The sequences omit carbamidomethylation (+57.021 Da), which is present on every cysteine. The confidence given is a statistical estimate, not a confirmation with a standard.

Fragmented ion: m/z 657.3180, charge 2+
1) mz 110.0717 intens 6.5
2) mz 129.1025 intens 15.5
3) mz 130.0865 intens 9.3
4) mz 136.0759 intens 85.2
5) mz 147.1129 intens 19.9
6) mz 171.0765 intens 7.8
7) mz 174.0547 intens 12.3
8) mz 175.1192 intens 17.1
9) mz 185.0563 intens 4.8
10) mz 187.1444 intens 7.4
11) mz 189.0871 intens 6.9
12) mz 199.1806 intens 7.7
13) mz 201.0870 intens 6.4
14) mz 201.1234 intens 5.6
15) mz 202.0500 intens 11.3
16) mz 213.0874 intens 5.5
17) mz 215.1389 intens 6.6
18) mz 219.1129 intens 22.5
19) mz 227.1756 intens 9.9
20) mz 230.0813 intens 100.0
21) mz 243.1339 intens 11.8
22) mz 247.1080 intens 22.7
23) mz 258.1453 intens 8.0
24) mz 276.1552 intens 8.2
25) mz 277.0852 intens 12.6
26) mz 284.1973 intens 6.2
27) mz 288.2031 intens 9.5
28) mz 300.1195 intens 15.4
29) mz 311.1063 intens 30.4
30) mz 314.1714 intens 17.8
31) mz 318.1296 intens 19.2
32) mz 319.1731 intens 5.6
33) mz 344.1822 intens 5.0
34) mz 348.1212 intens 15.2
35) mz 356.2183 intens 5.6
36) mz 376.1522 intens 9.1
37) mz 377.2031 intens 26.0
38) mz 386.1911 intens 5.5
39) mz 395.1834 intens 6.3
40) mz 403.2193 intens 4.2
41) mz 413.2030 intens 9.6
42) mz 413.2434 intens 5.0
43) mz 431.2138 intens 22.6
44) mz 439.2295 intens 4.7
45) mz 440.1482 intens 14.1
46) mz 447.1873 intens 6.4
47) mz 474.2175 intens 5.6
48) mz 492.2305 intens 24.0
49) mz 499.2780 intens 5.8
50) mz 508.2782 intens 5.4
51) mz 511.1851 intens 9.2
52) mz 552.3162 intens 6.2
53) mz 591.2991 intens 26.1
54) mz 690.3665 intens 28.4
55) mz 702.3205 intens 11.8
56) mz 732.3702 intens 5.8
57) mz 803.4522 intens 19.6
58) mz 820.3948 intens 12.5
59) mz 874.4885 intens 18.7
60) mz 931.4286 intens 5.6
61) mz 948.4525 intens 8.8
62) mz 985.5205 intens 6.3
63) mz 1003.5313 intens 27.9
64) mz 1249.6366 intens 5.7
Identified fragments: 136.0759: Y immonium; 311.1063: b2; 690.3665: y6; 1003.5313: y9; 591.2991: y5; 377.2031: y3; 492.2305: y4; 247.1080: b2-CH4SO; 147.1129: y1; 803.4522: y7; 874.4885: y8; 314.1714: internal-EAI; 129.1025: y1-H2O; 348.1212: internal-M(ox)EA; 440.1482: b3; 277.0852: internal-M(ox)E; 130.0865: y1-NH3; 511.1851: b4; 376.1522: b3-CH4SO; 276.1552: y2; 258.1453: y2-H2O; 447.1873: b4-CH4SO; 201.0870: internal-EA; 985.5205: y9-H2O; 284.1973: internal-AIV; 474.2175: y4-H2O
Peptide matches:
1. YM(ox)EAIVVDTEK (99%)
Modifications: oxidation on M2
Formula: C57H92N12O21S
Precursor error: -0.5 ppm
Bonds covered: 9 of 10
Precursor neutral mass: 1312.621 Da
Residues the ladder does not order: Y1-M2

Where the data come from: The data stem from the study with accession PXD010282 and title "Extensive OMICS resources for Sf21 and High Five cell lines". Organisms in this study: Spodoptera frugiperda and Trichoplusia ni. Sample conditions: strain: Sf21; material: cells; extract: tryptic peptides, high pH reversed-phase prefractionated; method: MaxQuant Andromeda peak list, HCD FTMS. For digestion, trypsin was used. Processing: isotope clusters collapsed and converted to charge 1; other peaks left as measured.